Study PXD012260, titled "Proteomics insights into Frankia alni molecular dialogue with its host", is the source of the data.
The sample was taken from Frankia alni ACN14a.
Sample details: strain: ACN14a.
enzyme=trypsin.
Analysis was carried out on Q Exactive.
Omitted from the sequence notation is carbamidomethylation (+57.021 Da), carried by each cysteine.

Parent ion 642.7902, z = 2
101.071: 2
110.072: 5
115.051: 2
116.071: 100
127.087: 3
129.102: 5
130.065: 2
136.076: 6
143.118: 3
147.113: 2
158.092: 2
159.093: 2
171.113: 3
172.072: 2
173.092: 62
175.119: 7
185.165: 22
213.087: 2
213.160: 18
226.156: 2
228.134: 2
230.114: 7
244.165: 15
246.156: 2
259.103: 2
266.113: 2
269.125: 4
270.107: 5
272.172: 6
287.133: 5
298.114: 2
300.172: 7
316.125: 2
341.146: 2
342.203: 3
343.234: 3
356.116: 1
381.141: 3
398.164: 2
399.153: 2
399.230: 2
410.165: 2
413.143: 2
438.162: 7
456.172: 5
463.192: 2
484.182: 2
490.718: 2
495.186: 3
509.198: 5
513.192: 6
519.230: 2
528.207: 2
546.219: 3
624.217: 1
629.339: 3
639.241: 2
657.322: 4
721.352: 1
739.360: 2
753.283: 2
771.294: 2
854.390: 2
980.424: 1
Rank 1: VLEGPDGADGSGGGP (99%)
PTMs: none | Elemental formula: C52H81N15O23 | Theoretical neutral mass: 1283.5630 Da | Precursor error: +2.2 ppm | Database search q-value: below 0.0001 | Precursor neutral mass: 1283.566 Da
Annotation: y1 116.07, y2 173.09, y3 230.11, y4 287.13, y7 546.22, b2 213.16, b3 342.20, b8 739.36, b9 854.39, y4-H2O 269.13, y7-H2O 528.21, y10-H2O 771.29, b8-H2O 721.35, b11-H2O 980.42, a2 185.17, internal GG 115.05, internal GGG 172.07, internal PD 213.09, internal GSGG 259.10, internal GPD 270.11, internal PDGA 341.15, internal EGPD 399.15, internal PDGAD 456.17, internal PDGADG 513.19